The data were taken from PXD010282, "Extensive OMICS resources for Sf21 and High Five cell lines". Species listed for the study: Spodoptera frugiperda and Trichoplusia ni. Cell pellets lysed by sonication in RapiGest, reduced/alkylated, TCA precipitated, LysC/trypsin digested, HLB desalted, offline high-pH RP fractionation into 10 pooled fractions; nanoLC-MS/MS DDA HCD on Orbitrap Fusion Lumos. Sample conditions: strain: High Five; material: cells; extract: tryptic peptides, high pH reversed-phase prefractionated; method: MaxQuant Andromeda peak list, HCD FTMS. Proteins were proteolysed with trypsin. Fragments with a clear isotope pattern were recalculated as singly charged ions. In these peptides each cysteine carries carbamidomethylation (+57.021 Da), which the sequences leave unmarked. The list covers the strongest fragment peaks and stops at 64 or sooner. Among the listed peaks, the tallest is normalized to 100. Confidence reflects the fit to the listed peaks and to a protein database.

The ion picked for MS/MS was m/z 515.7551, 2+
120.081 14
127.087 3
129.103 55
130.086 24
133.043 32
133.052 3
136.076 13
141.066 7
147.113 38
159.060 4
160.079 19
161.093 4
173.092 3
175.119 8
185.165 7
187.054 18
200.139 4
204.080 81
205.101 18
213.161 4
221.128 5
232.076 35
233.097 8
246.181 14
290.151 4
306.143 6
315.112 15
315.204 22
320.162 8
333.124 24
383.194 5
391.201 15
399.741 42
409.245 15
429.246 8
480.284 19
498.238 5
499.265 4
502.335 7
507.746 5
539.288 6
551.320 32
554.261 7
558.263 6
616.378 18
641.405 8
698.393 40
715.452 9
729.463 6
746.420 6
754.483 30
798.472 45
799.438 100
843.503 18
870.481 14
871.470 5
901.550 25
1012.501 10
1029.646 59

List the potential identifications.
CATFAAYVK
Probability: 0.99

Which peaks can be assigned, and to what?
immonium F (120.08), y1-H2O+ (129.10), y1-NH3+ (130.09), a1+ (133.04), immonium Y (136.08), y1+ (147.11), int(AT) (173.09), a2+ (204.08), b2+ (232.08), y2+ (246.18), int(FAA) (290.15), int(AAY) (306.14), b3-H2O+ (315.11), int(ATF) (320.16), b3+ (333.12), int(ATFA) (391.20), y3+ (409.25), y4+ (480.28), y5+ (551.32), y6+ (698.39), y7+ (799.44), y8+ (870.48)

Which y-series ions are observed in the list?
y1, y2, y3, y4, y5, y6, y7 and y8.